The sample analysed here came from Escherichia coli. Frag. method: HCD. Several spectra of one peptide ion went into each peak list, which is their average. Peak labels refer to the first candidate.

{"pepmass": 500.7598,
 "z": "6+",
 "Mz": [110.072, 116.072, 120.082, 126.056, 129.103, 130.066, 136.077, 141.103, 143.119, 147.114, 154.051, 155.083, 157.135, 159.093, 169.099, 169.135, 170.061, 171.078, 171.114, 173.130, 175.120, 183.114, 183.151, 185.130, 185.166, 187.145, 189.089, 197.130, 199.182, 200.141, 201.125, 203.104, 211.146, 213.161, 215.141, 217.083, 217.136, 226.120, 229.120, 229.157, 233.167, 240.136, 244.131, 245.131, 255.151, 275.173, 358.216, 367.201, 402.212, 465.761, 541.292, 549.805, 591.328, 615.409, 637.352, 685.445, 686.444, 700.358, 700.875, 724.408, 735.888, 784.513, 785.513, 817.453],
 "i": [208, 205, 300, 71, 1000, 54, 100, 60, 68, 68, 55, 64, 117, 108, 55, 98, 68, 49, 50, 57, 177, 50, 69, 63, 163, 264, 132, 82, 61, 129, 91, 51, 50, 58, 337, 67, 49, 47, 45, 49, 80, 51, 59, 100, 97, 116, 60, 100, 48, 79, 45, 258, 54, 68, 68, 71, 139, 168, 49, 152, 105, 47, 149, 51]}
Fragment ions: 110.072 imm. H | 120.082 imm. F | 175.120 y1+ | 189.089 a2+ | 217.083 b2+ | 226.120 int(AAT-H2O) | 244.131 int(AAT) | 465.761 y7++ | 541.292 y9-NH3++ | 549.805 y9++ | 637.352 y5+ | 735.888 y13++
Top hit: SETKNELEDLLEKAATEPAHRPAFFR
Certainty: high
PTMs: none
Chemical formula: C132H207N37O43
Calculated monoisotopic mass: 2998.5148 Da
Explained intensity: 22%
Taxon: Escherichia coli
Stretches of unproven order: S1-E2, T3-K13, A14-E17, P18-A19, H20-R21, P22-F25